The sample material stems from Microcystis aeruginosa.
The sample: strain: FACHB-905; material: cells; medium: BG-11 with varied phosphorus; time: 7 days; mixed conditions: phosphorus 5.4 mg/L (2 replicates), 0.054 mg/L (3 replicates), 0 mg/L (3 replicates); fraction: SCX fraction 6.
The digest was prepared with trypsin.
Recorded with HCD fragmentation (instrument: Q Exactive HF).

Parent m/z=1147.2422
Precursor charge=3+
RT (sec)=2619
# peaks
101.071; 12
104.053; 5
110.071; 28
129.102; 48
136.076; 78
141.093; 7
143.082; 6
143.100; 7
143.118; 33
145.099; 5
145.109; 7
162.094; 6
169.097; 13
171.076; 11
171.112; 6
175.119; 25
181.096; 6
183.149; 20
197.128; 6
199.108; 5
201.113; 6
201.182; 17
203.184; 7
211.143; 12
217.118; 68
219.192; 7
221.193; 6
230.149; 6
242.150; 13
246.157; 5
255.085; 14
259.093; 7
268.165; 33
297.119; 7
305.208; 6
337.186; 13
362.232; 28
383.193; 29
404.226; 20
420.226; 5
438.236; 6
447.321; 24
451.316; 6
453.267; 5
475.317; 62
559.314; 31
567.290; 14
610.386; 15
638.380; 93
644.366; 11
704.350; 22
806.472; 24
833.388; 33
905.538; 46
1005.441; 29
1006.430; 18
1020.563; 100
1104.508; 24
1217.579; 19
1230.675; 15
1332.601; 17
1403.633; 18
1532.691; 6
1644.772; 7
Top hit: (+304.21)-GIYPAVDPLGSTSTMLQADIVGDEHYGTAR at M+1
ID confidence: probable
Alternatives: (+304.21)-GIYPAVDPLGSTSTMLQ(+0.98)ADIVGDEHYGTAR (outside chance)
Modified residues: an iTRAQ 8-plex tag on the N-terminus
Theoretical neutral mass: 3437.7080 Da
Matched intensity: 70%
From protein: ATP synthase subunit beta (atpD, B0JFM7)
Residues: 349-378
Species: Microcystis aeruginosa
Measured neutral mass: 3438.705 Da (M+1 peak)
Marked peaks for the first candidate: 175.119 y1, 246.157 y2, 404.226 y4, 567.290 y5, 704.350 y6, 833.388 y7, 1005.441 y9, 1104.508 y10, 1217.579 y11, 1332.601 y12, 1403.633 y13, 1644.772 y15, 362.232 b1, 475.317 b2, 638.380 b3, 806.472 b5, 905.538 b6, 1020.563 b7, 447.321 a2, 610.386 a3, 143.118 AV-CO internal, 169.097 PA internal, 171.112 AV internal, 183.149 PL-CO internal, 211.143 PL internal, 242.150 LQ internal, 268.165 PAV internal, 383.193 PAVD internal, 101.071 imm. Q, 104.053 imm. M, 110.071 imm. H, 136.076 imm. Y